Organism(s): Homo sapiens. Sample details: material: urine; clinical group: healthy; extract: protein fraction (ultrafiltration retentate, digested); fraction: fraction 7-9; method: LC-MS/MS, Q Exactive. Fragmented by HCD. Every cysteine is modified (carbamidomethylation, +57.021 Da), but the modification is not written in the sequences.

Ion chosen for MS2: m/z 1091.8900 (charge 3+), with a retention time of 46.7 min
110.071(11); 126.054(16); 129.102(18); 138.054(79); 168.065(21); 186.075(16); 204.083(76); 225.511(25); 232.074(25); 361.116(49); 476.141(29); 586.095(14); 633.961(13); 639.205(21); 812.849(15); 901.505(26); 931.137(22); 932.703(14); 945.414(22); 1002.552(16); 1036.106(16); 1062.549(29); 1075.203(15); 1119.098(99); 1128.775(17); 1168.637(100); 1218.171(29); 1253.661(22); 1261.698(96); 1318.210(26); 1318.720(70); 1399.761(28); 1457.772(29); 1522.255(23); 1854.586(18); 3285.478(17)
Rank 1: CAEDYLSVVLNQLCVLHEKTPVSDRVTK (confidence 0.90)
Mods: only the fixed ones
Calculated monoisotopic mass: 3272.6533 Da
Precursor mass error: -1.6 ppm
Cleavages seen: 11 of 27
Protein's organism: Homo sapiens
Neutral mass: 3272.648 Da
Order not fixed by the main ion series: C1-A2, N11-K19, P21-K28
Peaks accounted for:
110.071(11) immonium H; 126.054(16) unassigned; 129.102(18) y1-H2O; 138.054(79) unassigned; 168.065(21) unassigned; 186.075(16) unassigned; 204.083(76) unassigned; 225.511(25) unassigned; 232.074(25) b2; 361.116(49) b3; 476.141(29) b4; 586.095(14) unassigned; 633.961(13) unassigned; 639.205(21) b5; 812.849(15) unassigned; 901.505(26) y8; 931.137(22) unassigned; 932.703(14) unassigned; 945.414(22) unassigned; 1002.552(16) y9; 1036.106(16) unassigned; 1062.549(29) y18²⁺; 1075.203(15) unassigned; 1119.098(99) y19²⁺; 1128.775(17) unassigned; 1168.637(100) y20²⁺; 1218.171(29) y21²⁺; 1253.661(22) unassigned; 1261.698(96) y22²⁺; 1318.210(26) unassigned; 1318.720(70) unassigned; 1399.761(28) y24²⁺; 1457.772(29) unassigned; 1522.255(23) unassigned; 1854.586(18) unassigned; 3285.478(17) unassigned